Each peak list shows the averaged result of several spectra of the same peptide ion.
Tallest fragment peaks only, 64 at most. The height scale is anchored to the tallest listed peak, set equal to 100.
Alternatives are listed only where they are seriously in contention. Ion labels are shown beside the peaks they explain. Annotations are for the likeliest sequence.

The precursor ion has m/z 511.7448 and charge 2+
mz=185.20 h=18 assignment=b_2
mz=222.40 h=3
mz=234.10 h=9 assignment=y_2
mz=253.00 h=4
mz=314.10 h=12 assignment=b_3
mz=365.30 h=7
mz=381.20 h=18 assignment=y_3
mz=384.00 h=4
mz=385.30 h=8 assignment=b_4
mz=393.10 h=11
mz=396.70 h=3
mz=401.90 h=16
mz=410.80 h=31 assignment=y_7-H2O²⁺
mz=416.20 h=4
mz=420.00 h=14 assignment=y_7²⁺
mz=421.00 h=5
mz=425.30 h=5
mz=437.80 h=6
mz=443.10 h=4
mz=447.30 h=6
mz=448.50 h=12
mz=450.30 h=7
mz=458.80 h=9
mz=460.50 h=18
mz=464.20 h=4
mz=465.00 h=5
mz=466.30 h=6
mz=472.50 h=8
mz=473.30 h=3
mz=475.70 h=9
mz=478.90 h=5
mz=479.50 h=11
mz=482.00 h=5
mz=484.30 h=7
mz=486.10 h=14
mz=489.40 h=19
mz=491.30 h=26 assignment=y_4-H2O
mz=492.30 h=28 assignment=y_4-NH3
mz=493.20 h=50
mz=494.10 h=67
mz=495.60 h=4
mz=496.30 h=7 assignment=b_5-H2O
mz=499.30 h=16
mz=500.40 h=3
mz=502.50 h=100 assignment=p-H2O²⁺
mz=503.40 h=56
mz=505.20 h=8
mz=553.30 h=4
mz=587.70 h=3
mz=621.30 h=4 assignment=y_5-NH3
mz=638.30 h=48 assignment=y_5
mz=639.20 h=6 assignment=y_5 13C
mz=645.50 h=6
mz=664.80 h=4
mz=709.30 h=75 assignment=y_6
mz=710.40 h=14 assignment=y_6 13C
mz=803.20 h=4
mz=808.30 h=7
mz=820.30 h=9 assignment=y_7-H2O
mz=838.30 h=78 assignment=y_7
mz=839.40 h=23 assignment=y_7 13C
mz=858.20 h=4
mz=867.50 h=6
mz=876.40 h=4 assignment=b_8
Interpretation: LAEAEQM[Oxidation]SK
Estimated probability: 0.99
Close rivals: none
Modifications: oxidation on M7; Matched intensity: 53%; Protein's organism: Schizosaccharomyces pombe

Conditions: The sample originates from Schizosaccharomyces pombe. Which fragmentation method? CID. Fragments were measured at unit resolution, so match them within 0.5 m/z.